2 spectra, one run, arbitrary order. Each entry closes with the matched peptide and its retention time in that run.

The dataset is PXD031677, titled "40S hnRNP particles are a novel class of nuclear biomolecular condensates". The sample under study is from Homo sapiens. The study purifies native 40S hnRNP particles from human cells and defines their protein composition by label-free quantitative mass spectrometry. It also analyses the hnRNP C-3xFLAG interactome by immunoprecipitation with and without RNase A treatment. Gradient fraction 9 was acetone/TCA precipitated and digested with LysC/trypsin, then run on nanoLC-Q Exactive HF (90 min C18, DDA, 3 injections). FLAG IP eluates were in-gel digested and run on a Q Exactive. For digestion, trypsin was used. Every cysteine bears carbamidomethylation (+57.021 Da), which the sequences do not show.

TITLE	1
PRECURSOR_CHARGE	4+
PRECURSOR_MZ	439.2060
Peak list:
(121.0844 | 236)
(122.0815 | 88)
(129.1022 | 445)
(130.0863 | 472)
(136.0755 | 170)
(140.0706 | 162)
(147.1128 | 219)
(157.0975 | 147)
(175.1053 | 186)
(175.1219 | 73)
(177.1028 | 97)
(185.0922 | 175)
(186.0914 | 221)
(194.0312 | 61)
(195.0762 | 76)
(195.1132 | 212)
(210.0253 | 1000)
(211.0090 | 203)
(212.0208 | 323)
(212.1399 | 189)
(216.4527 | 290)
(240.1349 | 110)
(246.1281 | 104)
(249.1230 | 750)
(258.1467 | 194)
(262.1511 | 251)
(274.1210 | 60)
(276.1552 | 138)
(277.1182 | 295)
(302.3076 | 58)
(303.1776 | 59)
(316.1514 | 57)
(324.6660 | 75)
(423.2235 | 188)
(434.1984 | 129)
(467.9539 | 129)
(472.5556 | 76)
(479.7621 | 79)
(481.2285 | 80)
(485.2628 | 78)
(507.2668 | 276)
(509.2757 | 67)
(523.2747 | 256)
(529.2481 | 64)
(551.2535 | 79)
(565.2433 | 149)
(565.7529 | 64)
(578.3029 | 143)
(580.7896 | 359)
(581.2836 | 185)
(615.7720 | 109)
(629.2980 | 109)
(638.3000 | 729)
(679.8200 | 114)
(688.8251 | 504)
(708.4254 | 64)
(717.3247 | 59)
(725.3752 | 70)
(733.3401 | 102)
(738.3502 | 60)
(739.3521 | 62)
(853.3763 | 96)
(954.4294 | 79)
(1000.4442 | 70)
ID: FETTDDSLREHFEK [99%]
Peak labels: 147.1128 (y1) | 276.1552 (y2) | 423.2235 (y3) | 479.7621 (y7²⁺) | 523.2747 (y8²⁺) | 580.7896 (y9²⁺) | 638.3000 (y10²⁺) | 688.8251 (y11²⁺) | 739.3521 (y12²⁺) | 277.1182 (b2) | 129.1022 (y1-H2O) | 130.0863 (y1-NH3) | 258.1467 (y2-H2O) | 629.2980 (y10-H2O²⁺) | 679.8200 (y11-H2O²⁺) | 249.1230 (a2) | 316.1514 (DSL internal)
RT (min): 26.3

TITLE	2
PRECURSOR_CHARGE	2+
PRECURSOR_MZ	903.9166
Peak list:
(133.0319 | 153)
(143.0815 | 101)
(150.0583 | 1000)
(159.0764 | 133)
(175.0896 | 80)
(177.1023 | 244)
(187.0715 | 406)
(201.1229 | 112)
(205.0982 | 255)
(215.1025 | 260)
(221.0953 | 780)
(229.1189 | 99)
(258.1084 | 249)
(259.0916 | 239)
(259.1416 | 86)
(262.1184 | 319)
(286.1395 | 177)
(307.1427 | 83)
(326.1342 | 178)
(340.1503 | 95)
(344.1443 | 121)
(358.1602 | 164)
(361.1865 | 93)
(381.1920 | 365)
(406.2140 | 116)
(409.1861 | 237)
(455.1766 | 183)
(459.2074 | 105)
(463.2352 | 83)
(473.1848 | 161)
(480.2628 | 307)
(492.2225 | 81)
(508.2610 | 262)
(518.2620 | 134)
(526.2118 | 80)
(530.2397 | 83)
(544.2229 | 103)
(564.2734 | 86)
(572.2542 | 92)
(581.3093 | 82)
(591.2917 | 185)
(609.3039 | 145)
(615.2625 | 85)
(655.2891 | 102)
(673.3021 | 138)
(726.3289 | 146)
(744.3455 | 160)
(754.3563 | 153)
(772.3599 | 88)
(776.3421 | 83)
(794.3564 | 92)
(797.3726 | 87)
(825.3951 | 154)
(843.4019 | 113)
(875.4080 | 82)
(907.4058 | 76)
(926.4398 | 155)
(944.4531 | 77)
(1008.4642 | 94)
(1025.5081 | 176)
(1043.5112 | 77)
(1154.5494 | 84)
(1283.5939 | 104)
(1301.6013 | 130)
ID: GFGFVTYATVEEVDAAM [99%]
Peak labels: 150.0583 (y1) | 221.0953 (y2) | 205.0982 (b2) | 262.1184 (b3) | 409.1861 (b4) | 508.2610 (b5) | 609.3039 (b6) | 772.3599 (b7) | 843.4019 (b8) | 944.4531 (b9) | 1043.5112 (b10) | 1301.6013 (b12) | 591.2917 (b6-H2O) | 754.3563 (b7-H2O) | 825.3951 (b8-H2O) | 926.4398 (b9-H2O) | 1025.5081 (b10-H2O) | 1154.5494 (b11-H2O) | 1283.5939 (b12-H2O) | 177.1023 (a2) | 381.1920 (a4) | 480.2628 (a5) | 581.3093 (a6) | 143.0815 (AA internal) | 159.0764 (DA-CO internal) | 187.0715 (DA internal) | 201.1229 (VT internal) | 215.1025 (VD internal) | 229.1189 (VE internal) | 258.1084 (DAA internal) | 259.0916 (EE internal) | 286.1395 (VDA internal) | 326.1342 (EVD-H2O internal) | 340.1503 (VEE-H2O internal) | 344.1443 (EVD internal) | 358.1602 (VEE internal) | 459.2074 (TVEE internal) | 473.1848 (EEVD internal)
RT (min): 59.1